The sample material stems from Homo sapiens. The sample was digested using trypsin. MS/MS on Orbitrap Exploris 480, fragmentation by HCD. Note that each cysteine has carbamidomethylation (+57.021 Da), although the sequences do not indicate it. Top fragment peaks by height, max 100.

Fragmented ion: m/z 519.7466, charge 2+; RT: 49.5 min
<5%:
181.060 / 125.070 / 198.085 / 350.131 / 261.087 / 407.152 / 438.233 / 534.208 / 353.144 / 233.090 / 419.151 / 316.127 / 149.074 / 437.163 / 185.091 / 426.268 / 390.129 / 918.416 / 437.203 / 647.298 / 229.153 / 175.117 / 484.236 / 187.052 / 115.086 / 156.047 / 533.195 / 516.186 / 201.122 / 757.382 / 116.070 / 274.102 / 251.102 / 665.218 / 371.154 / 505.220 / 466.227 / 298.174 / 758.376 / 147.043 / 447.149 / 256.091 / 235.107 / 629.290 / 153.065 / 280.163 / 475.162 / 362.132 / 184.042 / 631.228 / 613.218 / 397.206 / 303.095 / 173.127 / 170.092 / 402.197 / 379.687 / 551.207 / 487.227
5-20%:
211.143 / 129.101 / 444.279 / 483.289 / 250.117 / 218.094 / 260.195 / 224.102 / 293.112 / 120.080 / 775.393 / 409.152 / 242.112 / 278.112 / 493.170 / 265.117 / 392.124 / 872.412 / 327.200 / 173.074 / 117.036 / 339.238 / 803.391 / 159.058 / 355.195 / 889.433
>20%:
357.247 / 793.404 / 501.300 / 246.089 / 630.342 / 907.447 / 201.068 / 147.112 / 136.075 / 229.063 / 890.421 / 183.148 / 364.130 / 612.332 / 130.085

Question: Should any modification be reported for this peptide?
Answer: No, there is none to report.

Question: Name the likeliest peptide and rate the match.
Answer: MNYEGSPIK (prob. 0.99)

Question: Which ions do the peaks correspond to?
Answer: 147.11 y1; 260.20 y2; 357.25 y3; 444.28 y4; 501.30 y5; 630.34 y6; 793.40 y7; 397.21 y7²⁺; 907.45 y8; 246.09 b2; 409.15 b3; 129.10 y1-H2O; 130.09 y1-NH3; 339.24 y3-H2O; 426.27 y4-H2O; 483.29 y5-H2O; 612.33 y6-H2O; 775.39 y7-H2O; 889.43 y8-H2O; 890.42 y8-NH3; 229.06 b2-NH3; 392.12 b3-NH3; 665.22 b6-NH3; 218.09 a2; 183.15 internal-PI-CO; 185.09 internal-SP; 211.14 internal-PI; 224.10 internal-GSP-H2O; 242.11 internal-GSP; 250.12 internal-NY-CO; 256.09 internal-EGS-H2O; 265.12 internal-YE-CO; 274.10 internal-EGS; 278.11 internal-NY; 280.16 internal-SPI-H2O; 293.11 internal-YE; 298.17 internal-SPI; 350.13 internal-YEG; 355.20 internal-GSPI; 371.15 internal-EGSP; 407.15 internal-NYE; 437.16 internal-YEGS; 136.08 imm. Y

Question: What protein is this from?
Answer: Nucleophosmin (NPM1, P06748), residues 65 to 73.

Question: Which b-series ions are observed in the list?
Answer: b2 and b3.

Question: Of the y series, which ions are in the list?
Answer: y1, y2, y3, y4, y5, y6, y7 and y8.

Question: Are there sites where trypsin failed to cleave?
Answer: Zero missed sites.